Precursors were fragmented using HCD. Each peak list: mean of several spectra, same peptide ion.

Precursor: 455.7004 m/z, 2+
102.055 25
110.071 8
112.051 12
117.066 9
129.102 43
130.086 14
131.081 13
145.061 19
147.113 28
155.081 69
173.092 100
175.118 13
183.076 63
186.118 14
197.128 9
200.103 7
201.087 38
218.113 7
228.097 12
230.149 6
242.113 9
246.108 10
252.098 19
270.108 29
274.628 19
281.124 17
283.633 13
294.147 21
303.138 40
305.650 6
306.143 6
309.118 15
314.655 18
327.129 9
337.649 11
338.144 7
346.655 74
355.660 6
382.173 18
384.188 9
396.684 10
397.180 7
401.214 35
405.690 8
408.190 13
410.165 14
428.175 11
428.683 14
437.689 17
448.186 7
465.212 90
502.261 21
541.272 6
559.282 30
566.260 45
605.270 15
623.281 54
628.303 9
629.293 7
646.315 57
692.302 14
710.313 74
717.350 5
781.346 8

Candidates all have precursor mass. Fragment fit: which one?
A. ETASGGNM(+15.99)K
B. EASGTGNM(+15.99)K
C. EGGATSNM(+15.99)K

(B)

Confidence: almost certain
What each peak is: y1 +K at 147.11, y2 +M(+15.99) at 294.15, y3 +N at 408.19, y4 +G at 465.21, y5 +T at 566.26, y5(2+) at 283.63, y6 +G at 623.28, y7 +S at 710.31, y7(2+) at 355.66, y8 +A at 781.35, b2 +EA at 201.09, y1-H2O at 129.10, y1-NH3 at 130.09, y2-CH4SO at 230.15, y4-CH4SO at 401.21, y4-NH3 at 448.19, y5-CH4SO at 502.26, y5-H2O(2+) at 274.63, y6-CH4SO at 559.28, y6-H2O at 605.27, y6-H2O(2+) at 303.14, y7-CH4SO at 646.32, y7-H2O at 692.30, y7-H2O(2+) at 346.66, y8-CH4SO at 717.35, y8-H2O(2+) at 382.17, b2-H2O at 183.08, b3-H2O at 270.11, b4-H2O at 327.13, b5-H2O at 428.18, a1 at 102.06, a2 at 173.09, int. SG-CO at 117.07, int. SG at 145.06, int. SGT-H2O at 228.10, int. SGT at 246.11